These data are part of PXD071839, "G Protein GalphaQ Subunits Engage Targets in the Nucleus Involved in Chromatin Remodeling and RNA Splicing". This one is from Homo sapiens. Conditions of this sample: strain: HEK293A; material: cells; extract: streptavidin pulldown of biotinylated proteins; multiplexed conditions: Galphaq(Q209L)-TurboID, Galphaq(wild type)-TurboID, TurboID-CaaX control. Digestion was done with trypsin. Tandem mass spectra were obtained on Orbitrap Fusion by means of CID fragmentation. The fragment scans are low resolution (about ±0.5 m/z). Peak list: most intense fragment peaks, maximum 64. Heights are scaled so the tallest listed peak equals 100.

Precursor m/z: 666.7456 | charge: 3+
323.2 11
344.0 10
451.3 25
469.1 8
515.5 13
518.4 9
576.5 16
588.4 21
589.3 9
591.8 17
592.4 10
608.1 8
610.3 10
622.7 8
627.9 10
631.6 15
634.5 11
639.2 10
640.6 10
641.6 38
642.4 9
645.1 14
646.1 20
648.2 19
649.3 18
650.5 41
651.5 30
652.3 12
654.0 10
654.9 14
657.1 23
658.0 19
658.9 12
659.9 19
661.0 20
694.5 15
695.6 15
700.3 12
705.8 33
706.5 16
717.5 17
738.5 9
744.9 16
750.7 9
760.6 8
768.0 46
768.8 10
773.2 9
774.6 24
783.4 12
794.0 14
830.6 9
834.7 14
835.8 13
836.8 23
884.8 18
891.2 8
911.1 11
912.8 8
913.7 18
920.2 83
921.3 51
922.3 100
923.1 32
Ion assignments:
- 451.3: y1 +K(tmtpro)
- 588.4: y2 +H
- 717.5: y3 +E
- 631.6: y8++
- 518.4: b4++
- 591.8: b5++ +F
- 641.6: b6++ +V
- 705.8: b7++ +E
- 774.6: b8++ +H
- 661.0: prec-H2O+++
- 589.3: y2 isotope
Proposed sequence: (tmtpro)-K(tmtpro)IANFVEHK(tmtpro)
Match confidence: confident, 99%
Close rivals: n/a
PTMs: a TMTpro tag on the N-terminus, a TMTpro tag on K1 and a TMTpro tag on K9
Elemental formula: C74[13C]21H155N17[15N]6O22
Calculated mass: 1997.2244 Da
Mass error: -4.7 ppm
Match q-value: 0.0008
Residues the ladder does not order: I2-N4